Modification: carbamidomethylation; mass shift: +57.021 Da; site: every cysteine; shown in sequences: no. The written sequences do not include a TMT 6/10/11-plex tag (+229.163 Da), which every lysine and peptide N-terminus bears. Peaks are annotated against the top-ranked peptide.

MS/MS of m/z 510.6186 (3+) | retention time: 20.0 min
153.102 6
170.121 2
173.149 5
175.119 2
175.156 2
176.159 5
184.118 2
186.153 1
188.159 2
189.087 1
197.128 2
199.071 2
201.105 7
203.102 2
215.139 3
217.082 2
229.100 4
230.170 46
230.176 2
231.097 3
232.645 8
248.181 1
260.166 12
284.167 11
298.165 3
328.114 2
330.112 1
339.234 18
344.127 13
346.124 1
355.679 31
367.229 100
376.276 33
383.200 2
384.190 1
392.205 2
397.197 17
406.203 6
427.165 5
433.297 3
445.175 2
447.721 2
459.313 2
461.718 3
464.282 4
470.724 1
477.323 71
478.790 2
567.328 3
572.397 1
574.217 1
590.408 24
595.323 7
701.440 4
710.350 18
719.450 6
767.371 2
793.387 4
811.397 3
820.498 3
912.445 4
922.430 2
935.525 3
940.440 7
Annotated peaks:
b1^2 184.118
DT-CO internal 189.087
IT-H2O internal 197.128
DT-H2O internal 199.071
PM-CO internal 201.105
TE-CO internal 203.102
IT internal 215.139
DT internal 217.082
PM internal 229.100
tag ion 230.170
TE internal 231.097
b2^2 232.645
b3^2 298.165
DTE-H2O internal 328.114
a1 339.234
PMD internal 344.127
DTE internal 346.124
b4^2 355.679
b1 367.229
y1 376.276
b5-H2O^2 397.197
b5^2 406.203
PMDT internal 445.175
y2-H2O 459.313
b6-H2O^2 461.718
b2 464.282
b6^2 470.724
y2 477.323
a3 567.328
y3-H2O 572.397
PMDTE internal 574.217
y3 590.408
b3 595.323
y4-H2O 701.440
b4 710.350
y4 719.450
b5-H2O 793.387
b5 811.397
y5 820.498
a6 912.445
b6-H2O 922.430
y6 935.525
b6 940.440
Assignment: HPMDTEITK
Confidence: near certain
Modifications: only the fixed ones | Precursor mass error: +1.0 ppm | Cleavages seen: 8 of 8 | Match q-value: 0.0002 | From protein: AP-2 complex subunit alpha-2 (Ap2a2, P18484) | Protein positions: 858-866 | Species: Rattus norvegicus

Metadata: Sampled organism(s): Rattus norvegicus. Sample details: material: whole brain. Proteins were digested with trypsin. Which instrument and fragmentation? Orbitrap Fusion and HCD.